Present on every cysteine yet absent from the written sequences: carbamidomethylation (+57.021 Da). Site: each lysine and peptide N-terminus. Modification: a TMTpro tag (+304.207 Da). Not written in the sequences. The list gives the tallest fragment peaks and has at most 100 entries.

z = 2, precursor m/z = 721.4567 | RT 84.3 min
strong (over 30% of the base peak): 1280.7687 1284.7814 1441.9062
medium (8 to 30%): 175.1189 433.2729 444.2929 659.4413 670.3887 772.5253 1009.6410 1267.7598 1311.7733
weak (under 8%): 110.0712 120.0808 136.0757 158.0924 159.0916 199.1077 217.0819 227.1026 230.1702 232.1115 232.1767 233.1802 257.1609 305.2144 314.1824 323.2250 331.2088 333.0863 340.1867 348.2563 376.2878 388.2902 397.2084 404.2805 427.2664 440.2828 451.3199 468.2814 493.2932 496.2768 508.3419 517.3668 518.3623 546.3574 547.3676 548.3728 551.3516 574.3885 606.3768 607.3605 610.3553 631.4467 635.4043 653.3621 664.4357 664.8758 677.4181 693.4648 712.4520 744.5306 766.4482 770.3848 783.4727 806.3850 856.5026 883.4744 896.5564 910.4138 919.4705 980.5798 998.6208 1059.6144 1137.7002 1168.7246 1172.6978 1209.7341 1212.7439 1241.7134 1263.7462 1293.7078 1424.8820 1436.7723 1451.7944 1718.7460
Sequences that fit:
1. QLLLPELGVR 99%
Modifications: only the fixed ones
Formula: C60[13C]7H117N15[15N]2O17
Error: -0.0 ppm
Explained intensity: 41%
From protein: Adenylyltransferase and sulfurtransferase MOCS3 (Mocs3, A0ABK0L1R3)
Protein positions: 158-167
Taxon: Rattus norvegicus
Order not fixed by the main ion series: P5-E6
Labelled peaks:
- precursor, 1441.91
- b4, 772.53
- b3, 659.44
- y9, 1009.64
- y1, 175.12
- y4, 444.29
- y6, 670.39
- b1, 433.27
- y8, 896.56
- b2, 546.36
- y7, 783.47
- whole tag, 305.21
- y6-NH3, 653.36
- b6, 998.62
- int. PELG, 397.21
- y1-NH3, 158.09
- y4-NH3, 427.27
- int. LPE, 340.19
- y3-NH3, 314.18
- y3, 331.21
- a3, 631.45
- b8, 1168.72
- precursor-H2O++, 712.45
- a2, 518.36
- int. PELGV, 496.28
- y7-NH3, 766.45
- a4, 744.53
- y2-NH3, 257.16

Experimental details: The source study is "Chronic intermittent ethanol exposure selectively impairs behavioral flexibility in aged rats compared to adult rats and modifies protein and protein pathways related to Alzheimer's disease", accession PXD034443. Derived from Rattus norvegicus. Sample details: material: hippocampus; time: aged (70 weeks old at start); tmt mix: ethanol gavage and water gavage rats; fraction: 13. The proteins were cleaved with trypsin. Mass spectrometer used: Q Exactive HF.